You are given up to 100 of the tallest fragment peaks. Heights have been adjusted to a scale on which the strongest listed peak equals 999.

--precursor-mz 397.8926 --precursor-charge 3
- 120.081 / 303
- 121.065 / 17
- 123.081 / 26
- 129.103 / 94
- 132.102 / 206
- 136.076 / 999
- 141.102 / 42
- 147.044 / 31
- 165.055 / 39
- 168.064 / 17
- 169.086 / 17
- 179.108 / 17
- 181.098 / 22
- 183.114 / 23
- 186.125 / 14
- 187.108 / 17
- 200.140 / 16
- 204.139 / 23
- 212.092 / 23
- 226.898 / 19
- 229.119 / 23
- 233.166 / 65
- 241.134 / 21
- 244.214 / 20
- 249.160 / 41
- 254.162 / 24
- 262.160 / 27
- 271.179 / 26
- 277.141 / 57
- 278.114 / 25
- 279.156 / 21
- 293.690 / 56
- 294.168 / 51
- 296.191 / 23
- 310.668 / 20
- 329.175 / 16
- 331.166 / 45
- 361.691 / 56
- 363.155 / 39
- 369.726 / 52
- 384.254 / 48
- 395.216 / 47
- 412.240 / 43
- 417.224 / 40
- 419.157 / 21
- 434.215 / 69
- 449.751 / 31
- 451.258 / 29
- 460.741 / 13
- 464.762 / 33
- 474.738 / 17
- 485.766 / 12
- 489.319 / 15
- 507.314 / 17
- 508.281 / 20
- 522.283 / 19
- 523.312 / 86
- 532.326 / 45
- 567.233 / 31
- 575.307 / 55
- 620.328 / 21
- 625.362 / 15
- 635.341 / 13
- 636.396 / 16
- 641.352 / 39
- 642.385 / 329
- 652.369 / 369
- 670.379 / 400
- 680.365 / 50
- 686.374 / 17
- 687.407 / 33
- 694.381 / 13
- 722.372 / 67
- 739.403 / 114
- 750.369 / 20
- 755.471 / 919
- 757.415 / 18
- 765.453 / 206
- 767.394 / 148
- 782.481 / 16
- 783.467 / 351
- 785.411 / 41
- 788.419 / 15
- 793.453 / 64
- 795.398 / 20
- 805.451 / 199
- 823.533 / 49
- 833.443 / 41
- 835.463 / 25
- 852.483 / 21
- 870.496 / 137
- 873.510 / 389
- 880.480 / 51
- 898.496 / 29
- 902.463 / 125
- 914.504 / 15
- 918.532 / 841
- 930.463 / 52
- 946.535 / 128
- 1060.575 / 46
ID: HRTKFIYNL
Match confidence: 99%
Mods: none
Elemental formula: C56H86N16O13
Error: -0.0 ppm
Protein: Solute carrier organic anion transporter family member 3A1 (SLCO3A1, Q9UIG8)
Position in protein: 689-697
Taxon: Homo sapiens
Observed mass: 1190.656 Da
Residues the ladder does not order: H1-R2
What each peak is: 120.08 (Imm-F), 132.10 (y1), 136.08 (Imm-Y), 229.12 (y2-NH3), 262.16 (b4²⁺), 277.14 (b2-NH3), 294.17 (b2), 395.22 (b3), 449.75 (y7²⁺), 464.76 (b7-H2O²⁺), 523.31 (b4), 642.39 (a5), 652.37 (b5-H2O), 670.38 (b5), 755.47 (a6), 765.45 (b6-H2O), 783.47 (b6), 898.50 (y7), 918.53 (a7), 946.54 (b7), 1060.58 (b8)

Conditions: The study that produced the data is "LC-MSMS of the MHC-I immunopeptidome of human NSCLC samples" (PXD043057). The sample is from Homo sapiens. The sample: material: lung tumor tissue; clinical group: non-small cell lung carcinoma; extract: MHC class I immunoprecipitation (W6/32), eluted peptides. Which protease was used? None; the peptides were measured undigested. Instrument of acquisition: orbitrap.